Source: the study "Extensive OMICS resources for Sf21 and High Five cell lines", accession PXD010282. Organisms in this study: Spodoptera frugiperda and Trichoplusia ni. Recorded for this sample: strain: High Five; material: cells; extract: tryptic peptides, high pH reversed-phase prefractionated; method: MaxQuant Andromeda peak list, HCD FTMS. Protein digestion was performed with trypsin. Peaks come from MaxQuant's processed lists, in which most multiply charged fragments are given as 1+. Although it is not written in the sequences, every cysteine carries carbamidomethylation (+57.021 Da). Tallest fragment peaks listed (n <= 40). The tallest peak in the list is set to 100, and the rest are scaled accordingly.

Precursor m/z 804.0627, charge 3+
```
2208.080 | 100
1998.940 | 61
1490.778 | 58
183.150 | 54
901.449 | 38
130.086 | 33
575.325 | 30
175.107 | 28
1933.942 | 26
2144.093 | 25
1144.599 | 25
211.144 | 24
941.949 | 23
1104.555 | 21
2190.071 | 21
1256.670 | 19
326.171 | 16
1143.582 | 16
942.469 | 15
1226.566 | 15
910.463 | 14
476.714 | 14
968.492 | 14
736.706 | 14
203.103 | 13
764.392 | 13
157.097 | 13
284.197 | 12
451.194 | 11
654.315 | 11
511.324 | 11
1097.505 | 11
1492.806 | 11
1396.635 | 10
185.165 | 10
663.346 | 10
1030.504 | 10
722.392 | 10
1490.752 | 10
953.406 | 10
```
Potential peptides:
* TTPLDSM(+15.99)GTPHILEHTVLCGSK, 0.90
Modified residues: oxidation on M7 | Precursor error: -0.2 ppm | Share of listed intensity explained: 64% | Bonds covered: 10 of 21 | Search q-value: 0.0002 | Neutral mass: 2409.166 Da | Order not fixed by the main ion series: P3-D5, S6-T9, P10-H11, V17-L18, C19-K22
Identified fragments:
ion	m/z
y1-NH3	130.09
a2	175.11
int(PL-CO)	183.15
b2	203.10
int(PL)	211.14
int(PLD)	326.17
y4	451.19
y6	663.35
y7	764.39
y8	901.45
y17^2	941.95
y9	1030.50
y20^2	1104.56
y10	1143.58
y11	1256.67
y13	1490.78
y18-CH4SO	1933.94
y20-CH4SO	2144.09
y20-H2O	2190.07
y20	2208.08